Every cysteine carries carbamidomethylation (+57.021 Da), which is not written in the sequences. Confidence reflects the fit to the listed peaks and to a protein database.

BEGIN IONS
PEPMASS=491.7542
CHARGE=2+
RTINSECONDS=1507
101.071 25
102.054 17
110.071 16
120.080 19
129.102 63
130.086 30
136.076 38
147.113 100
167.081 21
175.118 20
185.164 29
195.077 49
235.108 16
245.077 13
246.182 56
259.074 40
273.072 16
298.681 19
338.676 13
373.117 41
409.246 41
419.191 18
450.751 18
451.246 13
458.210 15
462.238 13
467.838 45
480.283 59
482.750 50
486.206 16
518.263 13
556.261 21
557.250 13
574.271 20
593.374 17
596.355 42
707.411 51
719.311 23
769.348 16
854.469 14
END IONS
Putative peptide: QM(ox)NLAYVK (firm, 99%)
PTMs: oxidation on M2 | Elemental formula: C43H71N11O13S | Intensity explained: 59% | Protein: Glycerol-3-phosphate dehydrogenase, mitochondrial (GPD2, P43304) | Position in protein: 34-41 | Stretches of unproven order: Q1-M2, N3-L4
Ion assignments: 147.113: y1 | 246.182: y2 | 409.246: y3 | 480.283: y4 | 707.411: y6 | 574.271: b5 | 129.102: y1-H2O | 130.086: y1-NH3 | 259.074: b2-NH3 | 373.117: b3-NH3 | 486.206: b4-NH3 | 556.261: b5-H2O | 101.071: a1 | 482.750: prec-H2O++ | 235.108: int. AY | 462.238: int. NLAY | 136.076: Y immonium

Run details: Sample: Homo sapiens. enzyme=trypsin. The fragmentation method was HCD.